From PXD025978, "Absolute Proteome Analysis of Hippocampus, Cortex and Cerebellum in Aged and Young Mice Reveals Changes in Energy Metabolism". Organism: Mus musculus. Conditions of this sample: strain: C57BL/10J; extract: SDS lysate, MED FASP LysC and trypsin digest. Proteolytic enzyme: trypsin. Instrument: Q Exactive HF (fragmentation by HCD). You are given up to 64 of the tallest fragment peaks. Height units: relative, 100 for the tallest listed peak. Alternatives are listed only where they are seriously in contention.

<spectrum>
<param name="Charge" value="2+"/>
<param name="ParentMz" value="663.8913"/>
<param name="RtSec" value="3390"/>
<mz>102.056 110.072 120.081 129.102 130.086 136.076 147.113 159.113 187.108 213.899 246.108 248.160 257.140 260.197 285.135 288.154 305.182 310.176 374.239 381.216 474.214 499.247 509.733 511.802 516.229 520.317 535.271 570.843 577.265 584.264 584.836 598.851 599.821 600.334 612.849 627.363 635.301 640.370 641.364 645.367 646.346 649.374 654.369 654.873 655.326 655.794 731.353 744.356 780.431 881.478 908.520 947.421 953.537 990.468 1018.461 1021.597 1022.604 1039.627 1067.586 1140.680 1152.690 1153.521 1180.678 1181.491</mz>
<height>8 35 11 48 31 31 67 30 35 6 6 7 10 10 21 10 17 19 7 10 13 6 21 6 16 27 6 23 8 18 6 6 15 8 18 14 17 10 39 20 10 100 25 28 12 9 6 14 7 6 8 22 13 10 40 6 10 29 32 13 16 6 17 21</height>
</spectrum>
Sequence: SVTPVRIAENLK
How sure: very high
Mods: none | Monoisotopic mass: 1325.7667 Da | Mass error: +1.0 ppm | Cleavages seen: 6 of 11 | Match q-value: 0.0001 | Protein: Aldo-keto reductase family 1 member B1 (Akr1b1, P45376) | Protein positions: 264-275 | Observed mass: 1325.768 Da | Residues whose order the peaks leave open: S1-V2, P4-R6, I7-E9
Assigned peaks:
* 102.056 = Imm-E
* 129.102 = y1-H2O
* 130.086 = y1-NH3
* 147.113 = y1
* 159.113 = a2
* 187.108 = b2
* 260.197 = y2
* 288.154 = b3
* 374.239 = y3
* 511.802 = y9-NH3²⁺
* 520.317 = y9²⁺
* 570.843 = y10²⁺
* 640.370 = b6
* 953.537 = b9
* 1022.604 = y9-NH3
* 1039.627 = y9
* 1067.586 = b10
* 1140.680 = y10
* 1180.678 = b11